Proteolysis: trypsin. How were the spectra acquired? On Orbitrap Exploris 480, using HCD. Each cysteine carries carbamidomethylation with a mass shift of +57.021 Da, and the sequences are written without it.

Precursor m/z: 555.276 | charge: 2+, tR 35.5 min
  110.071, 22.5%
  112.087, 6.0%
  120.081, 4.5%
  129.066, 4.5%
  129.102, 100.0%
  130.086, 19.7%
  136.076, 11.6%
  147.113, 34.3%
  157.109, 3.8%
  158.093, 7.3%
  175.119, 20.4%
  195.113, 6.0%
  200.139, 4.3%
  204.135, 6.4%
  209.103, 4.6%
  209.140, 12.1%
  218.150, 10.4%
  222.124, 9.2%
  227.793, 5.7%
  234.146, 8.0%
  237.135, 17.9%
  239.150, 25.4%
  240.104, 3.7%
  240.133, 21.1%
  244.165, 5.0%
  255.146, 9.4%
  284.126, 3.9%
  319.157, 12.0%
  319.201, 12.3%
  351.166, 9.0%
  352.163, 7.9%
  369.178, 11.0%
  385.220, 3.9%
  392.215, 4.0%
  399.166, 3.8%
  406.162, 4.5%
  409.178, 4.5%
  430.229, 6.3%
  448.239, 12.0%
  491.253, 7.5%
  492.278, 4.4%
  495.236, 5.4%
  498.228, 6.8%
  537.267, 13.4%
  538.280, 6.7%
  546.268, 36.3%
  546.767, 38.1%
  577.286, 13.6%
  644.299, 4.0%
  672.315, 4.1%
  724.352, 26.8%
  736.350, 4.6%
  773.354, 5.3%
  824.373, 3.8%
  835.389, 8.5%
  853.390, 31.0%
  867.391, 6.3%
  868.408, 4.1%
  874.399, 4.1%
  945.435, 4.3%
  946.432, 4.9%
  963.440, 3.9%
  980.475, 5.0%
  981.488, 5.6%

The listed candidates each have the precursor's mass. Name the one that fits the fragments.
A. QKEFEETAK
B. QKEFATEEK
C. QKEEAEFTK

A.

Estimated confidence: firm, 99%
Matched peaks: y1-H2O at 129.102, prec-NH3++ at 546.767, prec-H2O++ at 546.268, y1 at 147.113, y7 at 853.390, y6 at 724.352, b2-H2O at 239.150, b2-NH3 at 240.133, y1-NH3 at 130.086, y5 at 577.286, y3 at 319.201, y4 at 448.239, b3-NH3 at 369.178, y2 at 218.150, y7-H2O at 835.389, y8++ at 491.253, y4-H2O at 430.229, y8 at 981.488, b6-H2O at 773.354, b8-H2O 13C at 946.432, int. EFE at 406.162, Imm-F at 120.081, y2-H2O at 200.139, b8-H2O at 945.435, b7-H2O at 874.399, b5-H2O at 644.299, b8 at 963.440